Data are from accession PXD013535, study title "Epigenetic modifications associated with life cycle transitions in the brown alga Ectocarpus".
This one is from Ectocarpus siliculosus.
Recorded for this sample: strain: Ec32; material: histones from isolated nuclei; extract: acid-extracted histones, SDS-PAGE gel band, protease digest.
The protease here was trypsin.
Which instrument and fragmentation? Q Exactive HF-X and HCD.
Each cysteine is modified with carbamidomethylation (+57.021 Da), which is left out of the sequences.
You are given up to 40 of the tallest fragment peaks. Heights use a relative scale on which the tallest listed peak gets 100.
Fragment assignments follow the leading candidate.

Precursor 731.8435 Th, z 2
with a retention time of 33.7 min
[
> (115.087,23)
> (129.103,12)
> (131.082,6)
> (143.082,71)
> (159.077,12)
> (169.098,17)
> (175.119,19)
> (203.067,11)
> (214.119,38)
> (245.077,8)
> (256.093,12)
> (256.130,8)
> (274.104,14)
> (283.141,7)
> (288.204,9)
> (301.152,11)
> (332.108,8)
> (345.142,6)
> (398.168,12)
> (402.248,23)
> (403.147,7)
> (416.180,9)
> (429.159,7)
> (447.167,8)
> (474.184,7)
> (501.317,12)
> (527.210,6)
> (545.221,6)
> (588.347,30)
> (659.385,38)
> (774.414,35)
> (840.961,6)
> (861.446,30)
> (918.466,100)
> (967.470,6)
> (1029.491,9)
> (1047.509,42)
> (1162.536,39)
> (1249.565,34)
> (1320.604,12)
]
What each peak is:
m/z 175.119: y1
m/z 288.204: y2
m/z 402.248: y3
m/z 501.317: y4
m/z 588.347: y5
m/z 659.385: y6
m/z 774.414: y7
m/z 861.446: y8
m/z 918.466: y9
m/z 1047.509: y10
m/z 1162.536: y11
m/z 1249.565: y12
m/z 1320.604: y13
m/z 143.082: b2
m/z 214.119: b3
m/z 301.152: b4
m/z 416.180: b5
m/z 545.221: b6
m/z 1029.491: y10-H2O
m/z 283.141: b4-H2O
m/z 398.168: b5-H2O
m/z 527.210: b6-H2O
m/z 115.087: a2
m/z 131.082: int(AS-CO)
m/z 159.077: int(AS)
m/z 203.067: int(SD)
m/z 245.077: int(DE)
m/z 256.093: int(ASD-H2O)
m/z 274.104: int(ASD)
m/z 332.108: int(SDE)
m/z 345.142: int(AASD)
m/z 403.147: int(ASDE)
Call: AAASDEGSDASVNLR
How sure: very strong, 99%
Modified residues: none
Calculated mass: 1461.6696 Da
Precursor mass error: +2.0 ppm
Intensity explained: 91%
Bond coverage: 13 of 14
Organism: Ectocarpus siliculosus
Residues whose order the peaks leave open: none